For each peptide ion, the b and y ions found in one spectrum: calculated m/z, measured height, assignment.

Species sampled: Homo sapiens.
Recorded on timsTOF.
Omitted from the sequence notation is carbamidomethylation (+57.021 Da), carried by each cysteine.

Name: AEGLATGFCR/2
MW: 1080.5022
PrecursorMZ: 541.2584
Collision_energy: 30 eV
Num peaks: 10
258.108 85 b3
371.193 93 b4
442.230 100 b5
482.218 71 y3
539.240 78 y4
640.287 78 y5
711.324 54 y6
824.408 51 y7
881.430 48 y8
1010.472 38 y9

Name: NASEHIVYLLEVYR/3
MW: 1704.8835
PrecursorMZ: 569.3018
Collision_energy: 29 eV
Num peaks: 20
283.650 8 y4++
338.182 20 y2
376.190 25 b7++
437.251 37 y3
457.722 7 b8++
539.221 20 b5
566.293 100 y4
652.305 36 b6
652.872 14 y10++
679.377 87 y5
717.393 17 y11++
751.373 20 b7
760.909 21 y12++
792.461 42 y6
796.428 21 y13++
914.437 25 b8
955.525 14 y7
1027.521 22 b9
1054.593 13 y8
1167.677 20 y9

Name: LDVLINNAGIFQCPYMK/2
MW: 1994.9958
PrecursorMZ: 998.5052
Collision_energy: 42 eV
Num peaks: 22
229.118 42 b2
278.153 39 y2
328.187 79 b3
441.217 34 y3
441.271 86 b4
538.269 100 y4
554.355 21 b5
668.398 28 b6
698.300 36 y5
782.441 24 b7
826.359 32 y6
853.478 47 b8
910.499 64 b9
973.427 73 y7
1023.583 20 b10
1086.511 33 y8
1143.533 37 y9
1170.652 22 b11
1214.570 31 y10
1298.710 70 b12
1328.613 21 y11
1442.656 54 y12

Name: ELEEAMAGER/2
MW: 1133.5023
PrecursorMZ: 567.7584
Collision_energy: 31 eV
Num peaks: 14
243.134 14 b2
304.162 17 y2
361.183 28 y3
372.177 12 b3
432.220 58 y4
501.219 8 b4
563.261 100 y5
572.256 9 b5
634.298 77 y6
703.297 11 b6
763.340 18 y7
774.334 25 b7
892.383 41 y8
1005.467 8 y9

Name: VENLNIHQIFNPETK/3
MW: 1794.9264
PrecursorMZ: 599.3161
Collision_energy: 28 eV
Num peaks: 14
229.118 80 b2
343.161 55 b3
474.256 100 y4
531.291 61 b9++
557.288 86 y9++
588.299 64 y5
670.852 94 y11++
727.394 64 y12++
735.367 64 y6
784.415 76 y13++
848.451 49 y7
848.936 98 y14++
976.510 67 y8
1113.569 30 y9

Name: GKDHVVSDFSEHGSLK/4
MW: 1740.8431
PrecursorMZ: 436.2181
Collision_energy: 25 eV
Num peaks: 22
347.229 33 y3
379.196 77 y7++
404.250 39 y4
438.210 37 b4
452.730 37 y8++
493.241 52 b9++
510.243 100 y9++
536.757 74 b10++
537.278 40 b5
541.309 55 y5
553.759 79 y10++
603.293 90 y11++
636.346 45 b6
669.807 50 b12++
670.352 37 y6
698.318 34 b13++
757.384 24 y7
838.405 26 b8
904.452 88 y8
1019.479 18 y9
1072.506 39 b10
1106.511 52 y10

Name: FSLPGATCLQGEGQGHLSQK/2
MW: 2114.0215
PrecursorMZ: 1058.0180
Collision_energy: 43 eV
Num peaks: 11
348.192 31 b3
445.245 30 b4
573.303 44 b6
669.368 43 y6
674.351 72 b7
834.381 35 b8
947.466 88 b9
1040.512 100 y10
1075.524 27 b10
1168.571 37 y11
1503.690 25 b15

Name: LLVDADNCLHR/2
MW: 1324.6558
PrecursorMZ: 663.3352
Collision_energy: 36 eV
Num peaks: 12
227.175 57 b2
312.178 36 y2
425.262 47 y3
441.271 51 b4
585.293 74 y4
627.335 62 b6
699.336 47 y5
814.362 100 y6
885.400 57 y7
1000.427 91 y8
1099.495 89 y9
1151.551 32 b10

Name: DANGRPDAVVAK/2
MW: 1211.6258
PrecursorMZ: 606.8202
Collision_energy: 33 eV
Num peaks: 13
218.150 39 y2
301.114 52 b3
317.218 19 y3
416.287 41 y4
514.237 23 b5
611.290 48 b6
699.404 25 y7
726.317 58 b7
797.354 34 b8
896.422 54 b9
912.526 22 y9
995.490 82 b10
1066.528 100 b11

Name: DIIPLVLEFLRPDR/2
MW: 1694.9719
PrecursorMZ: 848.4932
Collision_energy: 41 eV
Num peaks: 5
342.202 100 b3
387.199 68 y3
803.452 48 y6
1144.647 35 y9
1354.784 48 y11

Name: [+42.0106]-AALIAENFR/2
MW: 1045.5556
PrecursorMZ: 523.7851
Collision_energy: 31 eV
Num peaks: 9
298.176 26 b3
322.187 29 y2
411.260 31 b4
436.230 24 y3
565.273 36 y4
636.310 100 y5
749.394 69 y6
862.478 9 y7
933.515 22 y8

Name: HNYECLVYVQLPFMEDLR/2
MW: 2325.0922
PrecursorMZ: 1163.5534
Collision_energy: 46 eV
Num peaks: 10
403.230 58 y3
704.246 45 b5
817.330 47 b6
907.434 55 y7
916.398 100 b7
1020.518 59 y8
1079.462 73 b8
1148.577 22 y9
1178.530 25 b9
1247.645 38 y10

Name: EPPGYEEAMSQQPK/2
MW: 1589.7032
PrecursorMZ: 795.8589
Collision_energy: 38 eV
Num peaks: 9
244.166 76 y2
587.315 100 y5
718.355 44 y6
789.392 33 y7
873.362 22 b8
918.435 33 y8
1047.478 37 y9
1210.541 19 y10
1364.615 83 y12